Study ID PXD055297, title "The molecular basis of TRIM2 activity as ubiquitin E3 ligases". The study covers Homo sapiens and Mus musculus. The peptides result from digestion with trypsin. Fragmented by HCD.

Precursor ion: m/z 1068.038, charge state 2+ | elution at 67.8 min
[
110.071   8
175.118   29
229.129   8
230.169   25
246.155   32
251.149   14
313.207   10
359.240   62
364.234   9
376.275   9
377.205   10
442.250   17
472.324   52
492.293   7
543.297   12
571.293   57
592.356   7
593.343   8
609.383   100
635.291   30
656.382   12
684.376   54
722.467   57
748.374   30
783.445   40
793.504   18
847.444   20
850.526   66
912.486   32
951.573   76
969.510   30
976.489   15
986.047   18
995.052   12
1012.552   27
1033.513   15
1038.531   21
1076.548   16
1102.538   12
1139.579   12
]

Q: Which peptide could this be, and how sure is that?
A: [TMT6plex]-M[Oxidation]EEIVEGC[Trioxidation]TGALHILAR (high, 90%)

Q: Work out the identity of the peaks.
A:
175.118,y1
246.155,y2
359.240,y3
472.324,y4
609.383,y5
722.467,y6
793.504,y7
850.526,y8
951.573,y9
377.205,b1
635.291,b3
748.374,b4
847.444,b5
976.489,b6
1033.513,b7
229.129,y2-17
592.356,y5-17
571.293,y11-18(2+)
442.250,b2-64
684.376,b4-64
783.445,b5-64
912.486,b6-64
969.510,b7-64
251.149,internal LH
364.234,internal LHI
110.071,immonium H
230.169,tag ion

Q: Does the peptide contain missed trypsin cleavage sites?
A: The peptide contains none.

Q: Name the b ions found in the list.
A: b1, b3, b4, b5, b6 and b7.